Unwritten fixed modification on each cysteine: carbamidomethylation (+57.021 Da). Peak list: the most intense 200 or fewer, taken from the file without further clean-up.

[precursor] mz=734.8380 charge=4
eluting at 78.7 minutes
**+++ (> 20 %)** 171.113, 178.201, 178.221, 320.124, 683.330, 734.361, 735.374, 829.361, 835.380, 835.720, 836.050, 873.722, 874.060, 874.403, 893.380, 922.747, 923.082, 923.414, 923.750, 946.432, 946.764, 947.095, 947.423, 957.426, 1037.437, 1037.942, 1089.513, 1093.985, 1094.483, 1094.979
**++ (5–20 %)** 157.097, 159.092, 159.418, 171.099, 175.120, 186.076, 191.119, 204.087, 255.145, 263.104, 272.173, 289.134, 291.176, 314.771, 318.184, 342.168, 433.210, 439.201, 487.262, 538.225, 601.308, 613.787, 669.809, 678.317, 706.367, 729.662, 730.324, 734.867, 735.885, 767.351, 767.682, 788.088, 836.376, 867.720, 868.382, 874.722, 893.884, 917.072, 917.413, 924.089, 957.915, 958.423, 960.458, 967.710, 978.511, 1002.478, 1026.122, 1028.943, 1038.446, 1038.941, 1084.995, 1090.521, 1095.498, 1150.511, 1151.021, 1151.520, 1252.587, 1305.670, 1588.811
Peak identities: y1 = 175.120, y2 = 272.173, y4 = 487.262, y5 = 601.308, y8 = 1002.478, y9 = 1089.513, y10^2+ = 613.787, y11^2+ = 678.317, y15^2+ = 893.380, y16^2+ = 957.426, y17^2+ = 1037.437, y18^2+ = 1093.985, y18^3+ = 729.662, y19^2+ = 1150.511, y19^3+ = 767.351, y21^2+ = 1252.587, y21^3+ = 835.380, y22^3+ = 873.722, y23^3+ = 922.747, y24^3+ = 946.432, b2 = 171.113, b3 = 318.184, b4 = 433.210, y2-NH3 = 255.145, y11-NH3^2+ = 669.809, y17-NH3^2+ = 1028.943, y18-H2O^2+ = 1084.995, precursor-H2O^4+ = 730.324, internal FD = 263.104, internal CK = 289.134, internal FDG = 320.124, y19^3+ iso1 = 767.682, y21^3+ iso1 = 835.720, y21^3+ iso2 = 836.050, y22^3+ iso1 = 874.060, y15^2+ iso1 = 893.884, y23^3+ iso1 = 923.082, y23^3+ iso2 = 923.414, y23^3+ iso3 = 923.750, y24^3+ iso1 = 946.764, y24^3+ iso2 = 947.095, y24^3+ iso3 = 947.423, y17^2+ iso1 = 1037.942, y17^2+ iso2 = 1038.446, y17^2+ iso3 = 1038.941, y9 iso1 = 1090.521, y18^2+ iso1 = 1094.483, y18^2+ iso2 = 1094.979, y19^2+ iso1 = 1151.021, y19^2+ iso2 = 1151.520
Best hit: VAFDGFILCKEGEDEHSQCLNSQPR
Chance of being right: 99%
Modifications: only the fixed ones
Calculated mass: 2935.3229 Da
Mass error: +0.0 ppm
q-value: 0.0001
Source protein: Leukocyte immunoglobulin like receptor A3 (LILRA4, A0A5F8AHR3)
Protein positions: 148-172
Species: Macaca mulatta
Observed mass: 2935.323 Da
Order not shown by the fragments: G5-F6, E11-D14, Q18-L20, S22-Q23

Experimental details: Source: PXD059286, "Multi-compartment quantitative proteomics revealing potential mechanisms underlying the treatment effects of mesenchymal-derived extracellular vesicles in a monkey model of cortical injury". The biological material was derived from Macaca mulatta. The sample: material: depleted plasma; health: cortical injury of primary motor cortex; time: 14 days after injury (before second infusion). Cleavage enzyme: trypsin. The instrument in this experiment was Orbitrap Fusion Lumos; ions were fragmented by HCD.